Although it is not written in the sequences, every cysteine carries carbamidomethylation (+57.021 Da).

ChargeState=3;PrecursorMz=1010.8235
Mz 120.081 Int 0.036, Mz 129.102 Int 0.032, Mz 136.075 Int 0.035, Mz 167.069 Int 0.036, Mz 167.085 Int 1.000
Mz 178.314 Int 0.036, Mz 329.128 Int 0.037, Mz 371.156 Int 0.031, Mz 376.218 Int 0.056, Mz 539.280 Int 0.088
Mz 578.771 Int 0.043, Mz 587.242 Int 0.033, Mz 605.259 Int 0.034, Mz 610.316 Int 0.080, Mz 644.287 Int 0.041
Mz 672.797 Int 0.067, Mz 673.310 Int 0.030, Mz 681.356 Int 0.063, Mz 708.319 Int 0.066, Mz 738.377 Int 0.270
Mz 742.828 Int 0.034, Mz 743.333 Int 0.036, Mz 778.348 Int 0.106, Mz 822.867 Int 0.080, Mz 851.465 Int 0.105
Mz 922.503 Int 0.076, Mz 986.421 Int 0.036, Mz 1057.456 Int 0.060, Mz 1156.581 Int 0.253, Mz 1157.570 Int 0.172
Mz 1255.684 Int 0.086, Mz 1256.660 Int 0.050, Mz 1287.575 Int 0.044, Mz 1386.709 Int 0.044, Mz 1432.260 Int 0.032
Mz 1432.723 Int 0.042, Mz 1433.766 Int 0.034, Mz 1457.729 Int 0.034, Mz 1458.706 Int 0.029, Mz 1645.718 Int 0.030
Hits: {"SGPEYASFFAVMGASAAMVFSALGAAYGTAK": 0.90}
Protein: V-type proton ATPase 16 kDa proteolipid subunit c (ATP6V0C, P27449)
Position in protein: 6-36
Neutral mass: 3029.449 Da
What each peak is: 120.081 (immonium F) | 129.102 (y1-H2O) | 136.075 (immonium Y) | 371.156 (b4) | 376.218 (y4) | 539.280 (y5) | 587.242 (b6-H2O) | 605.259 (b6) | 610.316 (y6) | 681.356 (y7) | 738.377 (y8) | 851.465 (y9) | 922.503 (y10) | 986.421 (b9) | 1057.456 (b10) | 1156.581 (y12) | 1255.684 (y13) | 1287.575 (b12) | 1386.709 (y14) | 1457.729 (y15)

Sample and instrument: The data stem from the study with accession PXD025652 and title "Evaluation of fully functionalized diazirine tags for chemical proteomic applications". Sample species: Homo sapiens. Click to biotin-azide, streptavidin enrichment, on-bead trypsin digestion, TMT10 labeling, high-pH fractionation, nanoLC on Orbitrap Fusion Lumos with MS3 quantification. The peptides result from digestion with trypsin. How were the spectra acquired? On Orbitrap Fusion Lumos, using HCD.